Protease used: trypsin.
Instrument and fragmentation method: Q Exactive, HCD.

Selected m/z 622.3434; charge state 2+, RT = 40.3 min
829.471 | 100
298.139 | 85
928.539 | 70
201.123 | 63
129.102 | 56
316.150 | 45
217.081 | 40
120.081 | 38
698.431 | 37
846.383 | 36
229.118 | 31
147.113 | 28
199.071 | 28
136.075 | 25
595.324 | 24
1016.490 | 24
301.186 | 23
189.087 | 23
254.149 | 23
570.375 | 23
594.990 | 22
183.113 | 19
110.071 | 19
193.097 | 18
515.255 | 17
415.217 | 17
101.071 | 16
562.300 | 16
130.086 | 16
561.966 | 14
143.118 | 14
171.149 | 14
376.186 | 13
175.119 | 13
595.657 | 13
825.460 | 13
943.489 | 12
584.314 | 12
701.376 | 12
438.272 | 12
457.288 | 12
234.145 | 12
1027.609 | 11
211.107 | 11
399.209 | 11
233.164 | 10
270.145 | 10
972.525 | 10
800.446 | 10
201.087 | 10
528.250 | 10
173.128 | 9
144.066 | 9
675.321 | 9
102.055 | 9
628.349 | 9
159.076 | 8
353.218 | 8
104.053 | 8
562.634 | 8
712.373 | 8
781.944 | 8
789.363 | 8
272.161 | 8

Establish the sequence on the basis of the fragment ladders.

The precursor at m/z 622.3434 with charge 2+ has a neutral mass of 1242.672 Da.

y series (read from the C-terminus; start 19.018, water plus a proton):
y1 147.113: +128.095 = K
y3 301.186: +154.073 = a gap that may be G + P (this step gives no order)
y4 457.288: +156.102 = R
y5 570.375: +113.087 = L/I
y6 698.431: +128.056 = Q
y7 829.471: +131.040 = M
y8 928.539: +99.068 = V
y9 1027.609: +99.070 = V
Subtract the last y ion from the whole peptide (MH+): 216.07 = a gap that may be D + T, or E + S (this step gives no order)

The b-ion series, read from the N-terminus, with a start of 1.007 (one proton):
b2 217.081: +216.074 = a gap that may be C + L/I, or D + T, or E + S (this step gives no order)
b3 316.150: +99.069 = V
b4 415.217: +99.067 = V

From these steps alone: (216.074 Da)VVMQLR(154.073 Da)K. Leu and Ile weigh the same, so both are written L.

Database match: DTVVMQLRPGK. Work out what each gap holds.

216.074 = DT (calculated 216.075)
154.073 = PG (calculated 154.074)
The peptide's calculated mass is 1242.675 Da.

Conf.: 99%
Fragment ions: 147.11 (y1) | 301.19 (y3) | 457.29 (y4) | 570.38 (y5) | 698.43 (y6) | 829.47 (y7) | 928.54 (y8) | 1027.61 (y9) | 217.08 (b2) | 316.15 (b3) | 415.22 (b4) | 129.10 (y1-H2O) | 130.09 (y1-NH3) | 199.07 (b2-H2O) | 298.14 (b3-H2O) | 528.25 (b5-H2O) | 189.09 (a2) | 173.13 (int TV-CO) | 183.11 (int TV-H2O) | 201.12 (int TV) | 101.07 (Q immonium) | 104.05 (M immonium)